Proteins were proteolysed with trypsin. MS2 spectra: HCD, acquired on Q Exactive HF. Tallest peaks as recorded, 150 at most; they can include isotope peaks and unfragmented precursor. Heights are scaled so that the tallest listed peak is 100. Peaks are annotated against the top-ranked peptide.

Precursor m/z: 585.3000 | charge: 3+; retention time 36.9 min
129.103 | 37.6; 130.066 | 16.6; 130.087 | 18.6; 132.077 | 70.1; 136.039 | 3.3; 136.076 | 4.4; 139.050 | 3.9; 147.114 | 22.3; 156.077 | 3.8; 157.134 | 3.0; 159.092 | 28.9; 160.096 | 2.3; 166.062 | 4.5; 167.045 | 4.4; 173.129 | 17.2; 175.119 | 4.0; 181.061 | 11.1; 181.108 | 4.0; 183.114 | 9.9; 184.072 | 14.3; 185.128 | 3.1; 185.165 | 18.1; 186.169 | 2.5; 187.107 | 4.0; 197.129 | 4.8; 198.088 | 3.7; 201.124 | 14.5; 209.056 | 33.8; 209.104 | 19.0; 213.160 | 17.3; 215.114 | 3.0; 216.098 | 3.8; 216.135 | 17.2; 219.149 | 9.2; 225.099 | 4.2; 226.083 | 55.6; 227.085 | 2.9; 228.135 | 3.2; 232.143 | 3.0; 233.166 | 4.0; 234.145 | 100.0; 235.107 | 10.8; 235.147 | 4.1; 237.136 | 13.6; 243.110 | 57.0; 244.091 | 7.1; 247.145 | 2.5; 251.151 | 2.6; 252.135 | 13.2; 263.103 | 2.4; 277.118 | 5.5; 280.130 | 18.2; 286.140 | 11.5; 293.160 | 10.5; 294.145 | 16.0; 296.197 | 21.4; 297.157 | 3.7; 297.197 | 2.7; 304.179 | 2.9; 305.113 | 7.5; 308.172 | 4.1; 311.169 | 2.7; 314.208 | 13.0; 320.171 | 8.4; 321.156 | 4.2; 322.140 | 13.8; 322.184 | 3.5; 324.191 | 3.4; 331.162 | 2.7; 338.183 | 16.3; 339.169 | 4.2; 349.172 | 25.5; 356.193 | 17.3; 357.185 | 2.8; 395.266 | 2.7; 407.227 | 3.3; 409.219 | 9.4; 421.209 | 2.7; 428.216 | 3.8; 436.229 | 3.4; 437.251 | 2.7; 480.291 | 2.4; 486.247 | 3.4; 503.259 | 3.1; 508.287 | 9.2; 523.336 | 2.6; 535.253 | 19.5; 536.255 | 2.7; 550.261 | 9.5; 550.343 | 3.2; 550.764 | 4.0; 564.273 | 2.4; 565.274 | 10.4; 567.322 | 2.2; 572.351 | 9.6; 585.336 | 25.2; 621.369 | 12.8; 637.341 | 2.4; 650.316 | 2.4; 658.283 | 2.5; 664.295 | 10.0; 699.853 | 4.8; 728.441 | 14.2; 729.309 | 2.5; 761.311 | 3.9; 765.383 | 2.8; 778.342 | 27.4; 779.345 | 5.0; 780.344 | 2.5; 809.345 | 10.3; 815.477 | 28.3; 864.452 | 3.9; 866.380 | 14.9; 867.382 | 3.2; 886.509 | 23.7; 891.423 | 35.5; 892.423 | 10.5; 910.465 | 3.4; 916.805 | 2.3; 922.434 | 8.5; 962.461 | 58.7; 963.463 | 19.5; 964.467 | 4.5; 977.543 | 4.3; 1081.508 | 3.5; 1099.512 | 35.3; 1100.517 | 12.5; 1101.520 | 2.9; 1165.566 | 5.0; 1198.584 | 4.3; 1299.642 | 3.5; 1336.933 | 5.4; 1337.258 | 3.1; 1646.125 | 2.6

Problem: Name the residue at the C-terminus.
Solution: That is lysine (K).

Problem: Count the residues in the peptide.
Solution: Length: 15 residues.

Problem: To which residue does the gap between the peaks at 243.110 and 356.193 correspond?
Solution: The match is leucine or isoleucine (L/I): gap 113.083, residue mass 113.084.

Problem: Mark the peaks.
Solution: {"147.114": "y1+ +K", "234.145": "y2+ +S", "349.172": "y3+ +D", "535.253": "y4+ +W", "664.295": "y5+ +E", "778.342": "y6+ +N", "891.423": "y7+ +L", "962.461": "y8+ +A", "1099.512": "y9+ +H", "550.261": "y9++", "1198.584": "y10+ +V", "1299.642": "y11+ +T", "650.316": "y11++", "699.853": "y12++ +V", "243.110": "b2+ +NQ", "356.193": "b3+ +L", "129.103": "y1-H2O+", "130.087": "y1-NH3+", "216.135": "y2-H2O+", "331.162": "y3-H2O+", "761.311": "y6-NH3+", "1081.508": "y9-H2O+", "225.099": "b2-H2O+", "226.083": "b2-NH3+", "338.183": "b3-H2O+", "339.169": "b3-NH3+", "437.251": "b4-H2O+", "215.114": "a2+", "157.134": "int(AL-CO)", "173.129": "int(VT-CO)", "181.108": "int(HA-CO)", "183.114": "int(VT-H2O)", "185.128": "int(AL)", "185.165": "int(LV-CO)", "201.124": "int(VT)", "209.104": "int(HA)", "213.160": "int(LV)", "216.098": "int(NE-CO)", "228.135": "int(LN)", "237.136": "int(VH)", "244.091": "int(NE)", "296.197": "int(LVT-H2O)", "308.172": "int(VHA)", "314.208": "int(LVT)", "409.219": "int(TVHA)", "428.216": "int(ALNE)", "436.229": "int(HALN)", "159.092": "Imm-W", "160.096": "Imm-W iso1", "186.169": "int(LV-CO) iso1", "227.085": "b2-NH3+ iso1", "235.147": "y2+ iso1", "297.197": "int(LVT-H2O) iso1", "536.255": "y4+ iso1", "550.764": "y9++ iso1", "779.345": "y6+ iso1", "780.344": "y6+ iso2", "892.423": "y7+ iso1", "963.463": "y8+ iso1", "964.467": "y8+ iso2", "1100.517": "y9+ iso1", "1101.520": "y9+ iso2"}

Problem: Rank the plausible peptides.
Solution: NQLVTVHALNEWDSK [near certain]

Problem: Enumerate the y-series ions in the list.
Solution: y1, y2, y3, y4, y5, y6, y7, y8, y9, y10, y11 and y12.

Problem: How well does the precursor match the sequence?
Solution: The computed m/z is 585.3004; the error is therefore -0.8 ppm.

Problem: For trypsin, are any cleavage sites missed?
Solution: Missed sites: 0.

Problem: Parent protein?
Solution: Eukaryotic translation initiation factor 3 subunit D (SMACR_00329, A0A8S9A703), residues 428 to 442.